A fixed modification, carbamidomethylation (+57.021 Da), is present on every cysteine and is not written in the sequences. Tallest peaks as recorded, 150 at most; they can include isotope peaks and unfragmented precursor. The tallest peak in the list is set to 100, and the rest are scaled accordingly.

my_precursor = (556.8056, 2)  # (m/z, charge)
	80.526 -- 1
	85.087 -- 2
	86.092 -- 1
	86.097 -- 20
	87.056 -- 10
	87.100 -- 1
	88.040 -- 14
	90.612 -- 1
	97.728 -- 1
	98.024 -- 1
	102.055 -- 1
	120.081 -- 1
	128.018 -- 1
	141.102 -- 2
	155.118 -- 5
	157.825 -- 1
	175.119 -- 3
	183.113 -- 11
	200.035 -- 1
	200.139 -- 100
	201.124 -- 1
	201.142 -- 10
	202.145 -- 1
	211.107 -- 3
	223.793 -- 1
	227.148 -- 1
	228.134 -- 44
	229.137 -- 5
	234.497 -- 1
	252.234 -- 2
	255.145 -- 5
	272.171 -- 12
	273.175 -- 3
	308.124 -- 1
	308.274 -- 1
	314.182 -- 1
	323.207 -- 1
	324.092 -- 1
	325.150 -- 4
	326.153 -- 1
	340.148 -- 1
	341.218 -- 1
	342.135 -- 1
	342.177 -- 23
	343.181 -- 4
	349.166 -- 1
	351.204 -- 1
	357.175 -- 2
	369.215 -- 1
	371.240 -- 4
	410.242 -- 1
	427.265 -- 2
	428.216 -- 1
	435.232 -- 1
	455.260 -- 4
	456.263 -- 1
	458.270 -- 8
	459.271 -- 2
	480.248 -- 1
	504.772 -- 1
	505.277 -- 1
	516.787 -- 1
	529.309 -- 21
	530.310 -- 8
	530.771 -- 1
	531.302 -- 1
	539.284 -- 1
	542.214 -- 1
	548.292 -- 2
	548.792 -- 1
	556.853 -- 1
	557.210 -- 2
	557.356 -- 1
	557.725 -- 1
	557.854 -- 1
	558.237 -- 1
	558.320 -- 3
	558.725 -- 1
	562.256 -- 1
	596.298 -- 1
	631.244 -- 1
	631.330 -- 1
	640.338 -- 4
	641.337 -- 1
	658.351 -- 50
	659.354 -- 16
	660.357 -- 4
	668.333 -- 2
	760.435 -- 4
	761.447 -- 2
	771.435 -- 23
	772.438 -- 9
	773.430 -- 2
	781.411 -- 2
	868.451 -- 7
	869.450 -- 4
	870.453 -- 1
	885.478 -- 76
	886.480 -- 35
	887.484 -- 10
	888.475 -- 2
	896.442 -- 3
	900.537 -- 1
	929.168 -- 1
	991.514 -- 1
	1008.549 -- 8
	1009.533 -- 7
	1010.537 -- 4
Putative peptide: NINIEASVPR, 99%
PTMs: none
Precursor error: -1.7 ppm
Intensity explained: 84%
Cleavages seen: 8 of 9
Species: Synechocystis sp.
Observed mass: 1111.597 Da
Cleavage: one end was not made by the enzyme
Residues the ladder does not order: N1-I2
Peak assignments: L/I immonium (86.10), a1 (87.06), L/I immonium 13C (87.10), E immonium (102.06), y1 (175.12), a2 (200.14), a2 13C (201.14), a2 13C2 (202.15), b2-NH3 (211.11), b2 (228.13), b2 13C (229.14), y2-NH3 (255.15), y2 (272.17), y2 13C (273.18), a3 (314.18), b3-NH3 (325.15), b3-NH3 13C (326.15), internal-INI (341.22), b3 (342.18), b3 13C (343.18), internal-NIE (357.18), y3 (371.24), a4 (427.27), internal-NIEA (428.22), b4 (455.26), b4 13C (456.26), y4 (458.27), y4 13C (459.27), y5 (529.31), y5 13C (530.31), p-NH3(2+) (548.29), p-NH3(2+) 13C (548.79), y6-H2O (640.34), y6-H2O 13C (641.34), y6 (658.35), y6 13C (659.35), y6 13C2 (660.36), y7 (771.44), y7 13C (772.44), y8-NH3 (868.45), y8-NH3 13C (869.45), y8-NH3 13C2 (870.45), y8 (885.48), y8 13C (886.48), y8 13C2 (887.48)

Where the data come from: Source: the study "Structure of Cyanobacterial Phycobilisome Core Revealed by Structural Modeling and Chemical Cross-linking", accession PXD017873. The origin of the sample is Synechocystis sp. PCC 6803 substr. GT-S. Recorded for this sample: treatment: BS3 chemical cross-linking. Digest: trypsin. Mass spectrometer used: Q Exactive HF.